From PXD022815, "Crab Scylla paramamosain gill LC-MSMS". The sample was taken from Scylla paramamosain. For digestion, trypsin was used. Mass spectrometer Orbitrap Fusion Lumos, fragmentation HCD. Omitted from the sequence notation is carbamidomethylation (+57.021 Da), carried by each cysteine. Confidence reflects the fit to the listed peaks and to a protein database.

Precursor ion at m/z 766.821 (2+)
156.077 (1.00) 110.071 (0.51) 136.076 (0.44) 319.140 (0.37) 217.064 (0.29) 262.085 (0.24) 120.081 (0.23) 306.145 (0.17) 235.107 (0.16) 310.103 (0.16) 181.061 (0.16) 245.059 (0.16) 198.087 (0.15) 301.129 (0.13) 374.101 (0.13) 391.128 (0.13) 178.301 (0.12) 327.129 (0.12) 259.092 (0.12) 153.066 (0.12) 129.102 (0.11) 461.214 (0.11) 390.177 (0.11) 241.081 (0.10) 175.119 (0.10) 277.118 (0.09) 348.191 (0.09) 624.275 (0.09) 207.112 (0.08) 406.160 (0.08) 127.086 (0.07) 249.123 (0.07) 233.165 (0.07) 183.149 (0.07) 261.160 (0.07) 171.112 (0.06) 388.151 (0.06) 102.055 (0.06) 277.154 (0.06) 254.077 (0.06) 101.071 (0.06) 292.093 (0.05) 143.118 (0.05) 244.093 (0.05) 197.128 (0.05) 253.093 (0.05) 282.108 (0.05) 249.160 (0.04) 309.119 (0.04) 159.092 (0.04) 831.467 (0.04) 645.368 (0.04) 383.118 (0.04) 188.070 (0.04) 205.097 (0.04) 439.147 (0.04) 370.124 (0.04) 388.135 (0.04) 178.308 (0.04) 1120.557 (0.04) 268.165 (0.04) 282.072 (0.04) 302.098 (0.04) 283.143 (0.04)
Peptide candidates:
1. M(+15.99)NEEEFIYAAYH	99%
Elemental formula: C69H93N15O23S
Monoisotopic mass: 1531.6289 Da
Source protein: Cryptocyanin (O3P69_003807, A0AAW0UFM7)
Organism: Scylla paramamosain
Cleavage: one end was not made by the enzyme
Order taken from the database: M1-N2, E4-I7
Peaks accounted for: Imm-E (102.055), Imm-H (110.071), Imm-F (120.081), Imm-Y (136.076), y1 (156.077), b2-CH4SO (198.087), int YA-CO (207.112), int FI-CO (233.165), int YA (235.107), int EE-H2O (241.081), int NE (244.093), b2-NH3 (245.059), int EF-CO (249.123), int IY-CO (249.160), int EE (259.092), int FI (261.160), b2 (262.085), int EF (277.118), int IY (277.154), y2-H2O (301.129), int YAA (306.145), y2 (319.140), b3-CH4SO (327.129), int IYA (348.191), int EEE-H2O (370.124), b3-NH3 (374.101), int EEE (388.135), int EEF-H2O (388.151), y3 (390.177), b3 (391.128), int EEF (406.160), y4 (461.214), y5 (624.275)